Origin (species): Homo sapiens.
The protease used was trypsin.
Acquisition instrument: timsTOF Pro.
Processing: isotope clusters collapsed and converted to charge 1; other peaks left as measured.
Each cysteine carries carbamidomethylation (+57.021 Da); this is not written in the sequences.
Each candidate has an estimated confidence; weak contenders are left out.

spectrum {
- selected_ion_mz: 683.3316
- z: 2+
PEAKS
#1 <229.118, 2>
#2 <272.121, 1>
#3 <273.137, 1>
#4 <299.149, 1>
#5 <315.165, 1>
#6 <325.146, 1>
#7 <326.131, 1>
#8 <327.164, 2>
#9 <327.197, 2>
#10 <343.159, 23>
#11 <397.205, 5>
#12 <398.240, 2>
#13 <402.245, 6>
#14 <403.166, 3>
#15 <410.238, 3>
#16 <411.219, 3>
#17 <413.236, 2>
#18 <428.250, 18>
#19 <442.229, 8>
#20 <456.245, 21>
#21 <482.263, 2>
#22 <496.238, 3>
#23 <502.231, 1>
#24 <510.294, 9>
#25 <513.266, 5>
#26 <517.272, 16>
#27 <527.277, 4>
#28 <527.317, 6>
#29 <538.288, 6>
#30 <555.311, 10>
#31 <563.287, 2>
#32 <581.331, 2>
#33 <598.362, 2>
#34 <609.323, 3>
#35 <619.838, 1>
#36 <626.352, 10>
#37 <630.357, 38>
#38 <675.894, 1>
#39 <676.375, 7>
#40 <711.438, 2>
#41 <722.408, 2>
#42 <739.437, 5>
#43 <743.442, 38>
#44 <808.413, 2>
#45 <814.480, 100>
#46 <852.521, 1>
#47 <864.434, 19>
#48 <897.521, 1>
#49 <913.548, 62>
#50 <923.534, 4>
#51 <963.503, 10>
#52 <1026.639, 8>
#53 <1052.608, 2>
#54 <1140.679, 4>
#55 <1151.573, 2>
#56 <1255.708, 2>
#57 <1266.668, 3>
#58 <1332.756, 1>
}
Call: VDGMVGMLMDGLK (prob. 0.90)
Molecular formula: C57H100N14O18S3
Calculated mass: 1364.6502 Da
Precursor mass error: -1.1 ppm
Share of listed intensity explained: 9%
Organism: Homo sapiens
Observed mass: 1364.649 Da
Labelled peaks:
mz,ion
272.12,b3
403.17,b4
482.26,y9++
502.23,b5
563.29,y5
676.38,y6
864.43,y8
963.50,y9
1151.57,y11